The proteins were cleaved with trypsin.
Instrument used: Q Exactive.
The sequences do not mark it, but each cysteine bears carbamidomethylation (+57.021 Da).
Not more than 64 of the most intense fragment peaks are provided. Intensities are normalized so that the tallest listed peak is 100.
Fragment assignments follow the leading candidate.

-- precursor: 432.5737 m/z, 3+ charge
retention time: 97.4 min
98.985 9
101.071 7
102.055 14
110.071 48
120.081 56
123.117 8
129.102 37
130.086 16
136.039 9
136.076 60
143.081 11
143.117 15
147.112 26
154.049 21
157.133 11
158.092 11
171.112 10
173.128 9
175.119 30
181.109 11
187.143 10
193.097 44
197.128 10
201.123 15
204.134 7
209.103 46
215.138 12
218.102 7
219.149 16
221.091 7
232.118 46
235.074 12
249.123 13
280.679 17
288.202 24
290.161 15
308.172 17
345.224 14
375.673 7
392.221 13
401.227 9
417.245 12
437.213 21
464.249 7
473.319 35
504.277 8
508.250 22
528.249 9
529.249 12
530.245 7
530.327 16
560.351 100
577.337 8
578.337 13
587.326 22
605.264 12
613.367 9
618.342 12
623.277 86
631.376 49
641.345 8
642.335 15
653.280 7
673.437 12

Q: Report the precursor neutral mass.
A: Neutral mass: 1294.699 Da; formula: (m/z − 1.00728) × 3.

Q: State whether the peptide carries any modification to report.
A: No modifications to list.

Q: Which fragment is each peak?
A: 102.055: immonium E; 110.071: immonium H; 129.102: y(1)-H2O; 130.086: y(1)-NH3; 147.112: y(1); 181.109: a(2); 209.103: b(2); 280.679: y(5)^2; 290.161: b(3)-H2O; 308.172: b(3); 437.213: b(4); 473.319: y(4); 508.250: b(5); 560.351: y(5); 605.264: b(6)-H2O; 623.277: b(6); 673.437: y(6)

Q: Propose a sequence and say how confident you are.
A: HAVEADISGLRK
Assignment confidence: confident
Not ruled out: none in contention

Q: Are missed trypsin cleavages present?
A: 1, after R11.

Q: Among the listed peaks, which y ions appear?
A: y1, y4, y5 and y6.